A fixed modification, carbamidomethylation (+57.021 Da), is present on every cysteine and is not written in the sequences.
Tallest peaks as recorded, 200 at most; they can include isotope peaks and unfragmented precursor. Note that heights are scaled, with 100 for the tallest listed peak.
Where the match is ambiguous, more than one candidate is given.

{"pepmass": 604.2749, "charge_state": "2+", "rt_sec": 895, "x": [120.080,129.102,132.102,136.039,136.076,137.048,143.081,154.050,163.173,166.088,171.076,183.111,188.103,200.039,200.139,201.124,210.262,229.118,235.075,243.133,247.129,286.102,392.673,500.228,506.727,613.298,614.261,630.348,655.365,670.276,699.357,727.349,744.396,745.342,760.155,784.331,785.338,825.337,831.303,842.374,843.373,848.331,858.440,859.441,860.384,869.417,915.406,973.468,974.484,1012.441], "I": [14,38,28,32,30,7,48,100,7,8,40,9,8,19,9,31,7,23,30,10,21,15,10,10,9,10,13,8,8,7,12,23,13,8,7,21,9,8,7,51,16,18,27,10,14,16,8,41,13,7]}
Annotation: 132.102 [y1] | 171.076 [b2-CH4SO] | 229.118 [y2-H2O] | 235.075 [b2] | 247.129 [y2] | 286.102 [b3-CH4SO] | 630.348 [y5] | 744.396 [y6] | 784.331 [b7-CH4SO] | 785.338 [b7-CH4SO+i] | 831.303 [b7-NH3] | 848.331 [b7] | 858.440 [y7] | 859.441 [y7+i] | 973.468 [y8] | 1012.441 [b9-CH4SO]
Sequences that fit:
- SM(ox)DNNRNLDL	probable
PTMs: oxidation on M2
Precursor mass error: +4.4 ppm
Matched intensity: 34%
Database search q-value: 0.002
Neutral mass: 1206.535 Da

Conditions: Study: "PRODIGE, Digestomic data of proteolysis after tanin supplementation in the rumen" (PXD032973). Sample: Medicago x varia. The study examines how tannin supplementation affects the fate of dietary alfalfa protein along the ruminant digestive tract, using a dynamic in vitro digester under controlled conditions. Peptides and proteins released during digestion were identified by high-resolution LC-MS/MS with label-free quantitation. Sample preparation did not include digestion with a protease.